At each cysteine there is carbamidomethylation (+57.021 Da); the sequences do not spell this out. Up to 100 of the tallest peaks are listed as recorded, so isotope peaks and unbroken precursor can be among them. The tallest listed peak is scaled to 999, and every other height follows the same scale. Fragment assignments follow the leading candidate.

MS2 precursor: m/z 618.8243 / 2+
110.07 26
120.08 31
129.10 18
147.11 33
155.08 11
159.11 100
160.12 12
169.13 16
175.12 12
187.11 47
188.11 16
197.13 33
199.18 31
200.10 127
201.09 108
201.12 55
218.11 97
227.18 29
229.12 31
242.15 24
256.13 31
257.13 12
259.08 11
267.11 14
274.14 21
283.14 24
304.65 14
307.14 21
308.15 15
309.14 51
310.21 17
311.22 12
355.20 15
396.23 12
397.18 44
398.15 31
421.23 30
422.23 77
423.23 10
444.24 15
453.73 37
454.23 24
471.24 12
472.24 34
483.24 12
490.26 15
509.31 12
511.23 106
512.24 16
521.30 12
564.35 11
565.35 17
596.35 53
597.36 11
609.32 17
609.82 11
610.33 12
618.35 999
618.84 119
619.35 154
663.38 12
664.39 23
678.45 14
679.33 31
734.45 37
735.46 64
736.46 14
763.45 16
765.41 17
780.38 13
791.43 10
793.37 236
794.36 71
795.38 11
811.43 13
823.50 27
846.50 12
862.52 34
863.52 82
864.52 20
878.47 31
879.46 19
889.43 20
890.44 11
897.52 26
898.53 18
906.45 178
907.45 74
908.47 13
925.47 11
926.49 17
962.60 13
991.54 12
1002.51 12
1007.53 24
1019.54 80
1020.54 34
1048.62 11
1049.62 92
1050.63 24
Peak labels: 218.11 -> y2, 267.11 -> b2, 398.15 -> b3, 511.23 -> b4, 304.65 -> b5++, 679.33 -> b6, 793.37 -> b7, 397.18 -> b7++, 906.45 -> b8, 453.73 -> b8++, 1019.54 -> b9, 200.10 -> y2-H2O, 201.09 -> y2-NH3, 889.43 -> b8-NH3, 1002.51 -> b9-NH3, 483.24 -> a4, 991.54 -> a9, 283.14 -> int PAN, 110.07 -> Imm-H, 454.23 -> b8++ M+1, 512.24 -> b4 M+1, 794.36 -> b7 M+1, 890.44 -> b8-NH3 M+1, 907.45 -> b8 M+1, 1020.54 -> b9 M+1
Leading candidate: HEMLPANLIQA
Certainty: 0.99
Modifications: none
Formula: C54H89N15O16S
Calculated mass: 1235.6332 Da
Intensity explained: 32%
Cleavages seen: 8 of 10
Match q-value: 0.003
Neutral mass: 1235.634 Da
Termini: one end was not made by the enzyme
Residues whose order the peaks leave open: H1-E2, Q10-A11

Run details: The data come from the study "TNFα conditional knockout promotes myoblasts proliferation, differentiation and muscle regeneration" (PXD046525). Sample: Mus musculus. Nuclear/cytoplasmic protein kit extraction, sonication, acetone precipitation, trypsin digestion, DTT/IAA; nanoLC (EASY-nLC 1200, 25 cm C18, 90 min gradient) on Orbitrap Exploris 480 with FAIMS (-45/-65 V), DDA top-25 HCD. Sample details: material: primary myoblasts; genotype: floxed control (Tnf flox); time: 2 days differentiation; extract: cytoplasmic protein fraction. Cleavage enzyme: trypsin. Run on Orbitrap Exploris 480, fragmented with HCD.